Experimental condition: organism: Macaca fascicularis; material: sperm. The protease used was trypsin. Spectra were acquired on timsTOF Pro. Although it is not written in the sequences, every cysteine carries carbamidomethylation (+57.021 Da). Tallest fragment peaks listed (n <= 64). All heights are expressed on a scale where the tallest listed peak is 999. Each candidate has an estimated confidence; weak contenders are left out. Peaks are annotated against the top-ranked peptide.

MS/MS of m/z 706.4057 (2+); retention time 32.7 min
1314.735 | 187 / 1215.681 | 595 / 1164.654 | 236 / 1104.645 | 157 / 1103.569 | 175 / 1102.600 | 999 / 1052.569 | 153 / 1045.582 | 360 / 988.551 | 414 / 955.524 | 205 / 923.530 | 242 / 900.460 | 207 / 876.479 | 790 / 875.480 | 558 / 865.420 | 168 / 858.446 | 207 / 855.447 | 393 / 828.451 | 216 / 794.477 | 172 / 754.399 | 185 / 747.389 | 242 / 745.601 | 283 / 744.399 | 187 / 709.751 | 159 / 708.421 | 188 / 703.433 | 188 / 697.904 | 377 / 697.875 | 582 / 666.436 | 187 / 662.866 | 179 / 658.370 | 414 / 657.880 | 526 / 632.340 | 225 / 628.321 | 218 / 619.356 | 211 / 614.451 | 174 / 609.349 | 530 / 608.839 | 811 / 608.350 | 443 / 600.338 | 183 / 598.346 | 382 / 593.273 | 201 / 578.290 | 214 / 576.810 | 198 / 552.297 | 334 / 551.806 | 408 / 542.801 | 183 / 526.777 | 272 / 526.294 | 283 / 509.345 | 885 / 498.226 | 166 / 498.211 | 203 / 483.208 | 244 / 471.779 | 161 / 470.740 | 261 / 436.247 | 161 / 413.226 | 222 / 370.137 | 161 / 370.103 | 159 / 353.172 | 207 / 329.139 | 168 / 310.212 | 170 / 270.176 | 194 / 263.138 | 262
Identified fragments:
b3	310.212
b10^2	526.294
y10-H2O^2	542.801
y10^2	551.806
y5-H2O	600.338
y11^2	608.350
y12^2	657.880
p-NH3^2	697.904
y6	747.389
b8	794.477
y7-NH3	858.446
y7	875.480
b9	923.530
y8	988.551
y9	1045.582
y10	1102.600
b11	1164.654
y11	1215.681
Putative IDs: {"PVLGGLKEEQITK": "99%"}
PTMs: none
Chemical formula: C63H110N16O20
Theoretical neutral mass: 1410.8082 Da
Precursor error: -8.1 ppm
Precursor neutral mass: 1410.797 Da
Peptide ends: one end was not made by the enzyme